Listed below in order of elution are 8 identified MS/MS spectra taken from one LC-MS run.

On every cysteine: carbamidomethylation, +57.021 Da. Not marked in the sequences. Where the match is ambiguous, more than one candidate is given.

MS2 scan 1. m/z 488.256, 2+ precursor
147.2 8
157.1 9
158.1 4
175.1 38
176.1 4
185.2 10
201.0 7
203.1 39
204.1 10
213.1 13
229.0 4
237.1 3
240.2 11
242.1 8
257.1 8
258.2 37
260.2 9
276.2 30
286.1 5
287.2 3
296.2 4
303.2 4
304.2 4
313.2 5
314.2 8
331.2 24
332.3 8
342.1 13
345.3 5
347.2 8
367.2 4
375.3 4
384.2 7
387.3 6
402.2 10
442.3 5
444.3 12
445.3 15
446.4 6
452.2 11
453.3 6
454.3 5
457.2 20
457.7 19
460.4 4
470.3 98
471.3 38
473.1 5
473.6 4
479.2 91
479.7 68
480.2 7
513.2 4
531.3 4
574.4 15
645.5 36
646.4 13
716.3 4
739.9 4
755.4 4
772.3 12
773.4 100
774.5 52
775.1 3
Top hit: TTGAAEIQGK (prob. 0.99)
PTMs: none
Share of listed intensity explained: 51%
Protein: PH domain-containing protein (AB1Y20_004826, A0AB34IZV7)
Location: 148-157
Ions assigned:
147.2: y1
175.1: a2
185.2: b2-H2O
203.1: b2
204.1: y2
242.1: b3-H2O
260.2: b3
303.2: a4
313.2: b4-H2O
331.2: b4
332.3: y3
384.2: b5-H2O
402.2: b5
445.3: y4
446.4: y4 isotope
479.2: precursor-H2O++
513.2: b6-H2O
531.3: b6
574.4: y5
645.5: y6
646.4: y6 isotope
716.3: y7
772.3: b8
773.4: y8
774.5: y8 isotope

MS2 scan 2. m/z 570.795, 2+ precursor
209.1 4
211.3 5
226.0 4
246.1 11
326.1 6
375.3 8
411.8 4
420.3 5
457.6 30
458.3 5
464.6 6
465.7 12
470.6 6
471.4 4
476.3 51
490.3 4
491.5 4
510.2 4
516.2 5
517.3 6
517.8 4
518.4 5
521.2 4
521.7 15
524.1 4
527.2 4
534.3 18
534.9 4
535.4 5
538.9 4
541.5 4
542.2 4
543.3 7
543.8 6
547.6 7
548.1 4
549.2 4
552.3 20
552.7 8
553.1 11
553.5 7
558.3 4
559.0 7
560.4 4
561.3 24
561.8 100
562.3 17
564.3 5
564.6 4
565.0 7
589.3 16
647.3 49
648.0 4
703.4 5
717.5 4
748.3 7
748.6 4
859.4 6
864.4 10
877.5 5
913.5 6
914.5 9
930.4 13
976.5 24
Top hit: EPPNNITEVK (prob. 0.99)
PTMs: none
Share of listed intensity explained: 54%
Protein: Uncharacterized protein (AB1Y20_010413, A0AB34IRW5)
Location: 131-140
Ions assigned:
209.1: b2-H2O
246.1: y2
375.3: y3
420.3: b4-H2O
457.6: y8++
476.3: y4
534.3: b5-H2O
552.3: b5
561.8: precursor-H2O++
589.3: y5
647.3: b6-H2O
703.4: y6
877.5: b8-H2O
914.5: y8
976.5: b9-H2O

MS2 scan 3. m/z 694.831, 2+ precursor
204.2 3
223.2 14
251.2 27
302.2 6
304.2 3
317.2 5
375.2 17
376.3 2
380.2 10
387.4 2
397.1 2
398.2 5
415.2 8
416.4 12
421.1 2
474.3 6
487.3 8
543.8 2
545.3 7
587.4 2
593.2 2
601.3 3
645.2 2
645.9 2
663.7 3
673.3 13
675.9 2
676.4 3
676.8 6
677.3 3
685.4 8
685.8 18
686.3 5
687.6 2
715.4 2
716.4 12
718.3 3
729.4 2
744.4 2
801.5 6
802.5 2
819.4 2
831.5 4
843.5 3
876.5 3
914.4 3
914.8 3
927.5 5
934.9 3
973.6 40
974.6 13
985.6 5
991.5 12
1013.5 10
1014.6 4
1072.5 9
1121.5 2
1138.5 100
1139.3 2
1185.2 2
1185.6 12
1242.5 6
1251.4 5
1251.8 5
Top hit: HIFCDANDVLGK (prob. 0.99)
PTMs: only the fixed ones
Share of listed intensity explained: 63%
Protein: 20 kDa chaperonin, chloroplastic (AB1Y20_011501, A0AB34IG45)
Location: 142-153
Ions assigned:
204.2: y2
223.2: a2
251.2: b2
317.2: y3
380.2: b3-H2O
416.4: y4 or y8++
673.3: b5
685.8: precursor-H2O++
716.4: y7
831.5: y8
973.6: b8
974.6: b8 isotope
991.5: y9
1072.5: b9
1121.5: y10-NH3
1138.5: y10
1185.6: b10
1242.5: b11

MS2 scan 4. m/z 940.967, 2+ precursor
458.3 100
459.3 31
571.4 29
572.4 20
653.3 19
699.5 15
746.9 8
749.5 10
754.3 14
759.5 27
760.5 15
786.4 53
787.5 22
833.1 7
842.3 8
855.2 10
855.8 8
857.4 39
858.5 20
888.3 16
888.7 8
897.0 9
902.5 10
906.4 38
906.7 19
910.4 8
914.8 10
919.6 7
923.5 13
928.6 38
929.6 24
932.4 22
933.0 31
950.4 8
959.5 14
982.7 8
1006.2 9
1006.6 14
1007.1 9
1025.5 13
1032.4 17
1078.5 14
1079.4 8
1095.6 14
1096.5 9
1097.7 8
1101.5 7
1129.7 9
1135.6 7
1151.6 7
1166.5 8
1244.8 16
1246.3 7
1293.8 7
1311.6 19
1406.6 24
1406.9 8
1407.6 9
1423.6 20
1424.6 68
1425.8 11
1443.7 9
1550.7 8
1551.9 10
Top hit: TAASSGYDSLAASQLPVSR (prob. 0.99)
PTMs: none
Share of listed intensity explained: 43%
Protein: Apple domain-containing protein (AB1Y20_016331, A0AB34ICG1)
Location: 700-718
Ions assigned:
458.3: y4
459.3: y4 isotope
571.4: y5
699.5: y6
786.4: y7
787.5: y7 isotope
855.2: y17++
857.4: y8
858.5: y8 isotope
910.4: y9-H2O
928.6: y9
929.6: y9 isotope
1095.6: b12
1096.5: b12 isotope
1293.8: b14-NH3
1406.6: y13 or b15-NH3
1423.6: b15
1550.7: y15

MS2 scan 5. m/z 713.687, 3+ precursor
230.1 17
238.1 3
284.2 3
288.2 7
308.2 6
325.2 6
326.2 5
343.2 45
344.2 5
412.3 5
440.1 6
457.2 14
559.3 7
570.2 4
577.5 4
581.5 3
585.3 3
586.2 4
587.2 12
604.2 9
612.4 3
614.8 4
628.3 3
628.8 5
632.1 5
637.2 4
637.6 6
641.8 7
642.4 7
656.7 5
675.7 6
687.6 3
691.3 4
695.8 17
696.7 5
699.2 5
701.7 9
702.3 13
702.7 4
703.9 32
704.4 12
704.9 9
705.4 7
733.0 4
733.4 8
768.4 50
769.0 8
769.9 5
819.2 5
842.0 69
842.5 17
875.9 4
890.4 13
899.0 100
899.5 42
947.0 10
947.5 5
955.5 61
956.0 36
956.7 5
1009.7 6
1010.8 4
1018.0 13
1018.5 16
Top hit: NDLNFEGSTISTLSKDEIR (prob. 0.99)
PTMs: none
Share of listed intensity explained: 54%
Ions assigned:
230.1: b2
288.2: y2
325.2: b3-H2O
343.2: b3
457.2: b4
587.2: b5-NH3
604.2: b5
642.4: y5-H2O
703.9: y13++
733.4: b6
768.4: y14++
842.0: y15++
899.0: y16++
947.0: y17-NH3++ or y17-H2O++
955.5: y17++

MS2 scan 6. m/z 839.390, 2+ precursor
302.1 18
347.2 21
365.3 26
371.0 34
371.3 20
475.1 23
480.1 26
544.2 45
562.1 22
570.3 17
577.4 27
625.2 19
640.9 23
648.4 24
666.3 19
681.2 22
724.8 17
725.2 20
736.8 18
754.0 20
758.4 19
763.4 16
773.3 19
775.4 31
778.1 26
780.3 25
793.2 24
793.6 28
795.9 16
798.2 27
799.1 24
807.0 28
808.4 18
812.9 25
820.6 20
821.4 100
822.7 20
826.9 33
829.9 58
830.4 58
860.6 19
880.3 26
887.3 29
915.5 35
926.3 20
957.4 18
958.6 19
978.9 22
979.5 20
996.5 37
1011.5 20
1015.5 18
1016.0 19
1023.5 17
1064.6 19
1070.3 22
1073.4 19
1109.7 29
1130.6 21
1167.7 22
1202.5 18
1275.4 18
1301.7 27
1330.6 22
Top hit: GVGYVEFYDPASVM[+15.9949]K (prob. 0.90)
PTMs: oxidation on M14
Share of listed intensity explained: 17%
Protein: RRM domain-containing protein (AB1Y20_023566, A0AB34JER4)
Location: 172-186
Ions assigned:
480.1: y4
577.4: a6
648.4: y6
763.4: y7
830.4: precursor-H2O++
915.5: b8
926.3: y8
1073.4: y9
1202.5: y10
1301.7: y11

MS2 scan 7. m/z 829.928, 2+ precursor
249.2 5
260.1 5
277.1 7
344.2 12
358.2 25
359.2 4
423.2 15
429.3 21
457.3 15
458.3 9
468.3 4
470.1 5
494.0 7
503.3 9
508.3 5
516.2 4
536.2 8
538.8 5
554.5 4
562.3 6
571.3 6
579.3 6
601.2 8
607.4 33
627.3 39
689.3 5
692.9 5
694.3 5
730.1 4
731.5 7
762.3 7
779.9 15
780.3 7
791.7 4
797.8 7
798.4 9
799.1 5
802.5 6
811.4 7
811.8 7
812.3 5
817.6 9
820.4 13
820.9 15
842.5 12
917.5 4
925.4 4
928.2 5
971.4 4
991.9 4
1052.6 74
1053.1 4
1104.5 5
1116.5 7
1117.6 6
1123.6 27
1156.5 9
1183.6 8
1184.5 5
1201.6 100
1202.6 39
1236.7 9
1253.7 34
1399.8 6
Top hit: CVYIAPLPQLAEER (prob. 0.90)
PTMs: only the fixed ones
Share of listed intensity explained: 29%
Protein: RNA helicase (AB1Y20_000349, A0AB34K638)
Location: 1424-1437
Ions assigned:
260.1: b2
423.2: b3
508.3: a4
536.2: b4
579.3: a5
607.4: b5
817.6: b7
820.9: precursor-H2O++
842.5: y7
1052.6: y9
1123.6: y10
1236.7: y11
1399.8: y12

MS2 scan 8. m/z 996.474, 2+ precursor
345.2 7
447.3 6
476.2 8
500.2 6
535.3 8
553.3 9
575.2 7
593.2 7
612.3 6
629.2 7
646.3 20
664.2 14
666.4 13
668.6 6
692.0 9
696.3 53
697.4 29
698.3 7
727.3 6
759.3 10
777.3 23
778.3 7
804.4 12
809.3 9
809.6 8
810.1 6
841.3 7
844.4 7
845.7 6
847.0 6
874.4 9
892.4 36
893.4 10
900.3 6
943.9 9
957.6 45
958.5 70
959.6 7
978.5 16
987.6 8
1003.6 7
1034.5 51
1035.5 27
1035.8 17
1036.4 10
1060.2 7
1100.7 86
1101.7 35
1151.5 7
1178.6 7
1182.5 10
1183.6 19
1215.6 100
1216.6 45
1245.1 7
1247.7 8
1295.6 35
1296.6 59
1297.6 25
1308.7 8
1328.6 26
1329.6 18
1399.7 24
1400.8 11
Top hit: SWGDFAIDPAQSDASVVAR (prob. 0.90)
PTMs: none
Share of listed intensity explained: 44%
Protein: Phospholipid/glycerol acyltransferase domain-containing protein (AB1Y20_010140, A0AB34K5Z3)
Location: 95-113
Ions assigned:
345.2: y3
575.2: b5-H2O
593.2: b5
646.3: b6-H2O
664.2: b6
759.3: b7-H2O
777.3: b7
778.3: b7 isotope
804.4: y8
874.4: b8-H2O
892.4: b8
893.4: b8 isotope
987.6: precursor-H2O++
1003.6: y10
1100.7: y11
1101.7: y11 isotope
1215.6: y12
1216.6: y12 isotope
1328.6: y13
1329.6: y13 isotope
1399.7: y14
1400.8: y14 isotope

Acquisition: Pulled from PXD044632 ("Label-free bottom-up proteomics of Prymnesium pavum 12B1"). Biological source: Prymnesium parvum. Experimental condition: strain: 12B1; material: lyophilized cell pellet; extract: tryptic peptides (urea/SDS lysate). Digested with trypsin. Mass spectrometer Orbitrap Fusion, fragmentation CID. Fragment m/z values are accurate only to about 0.5.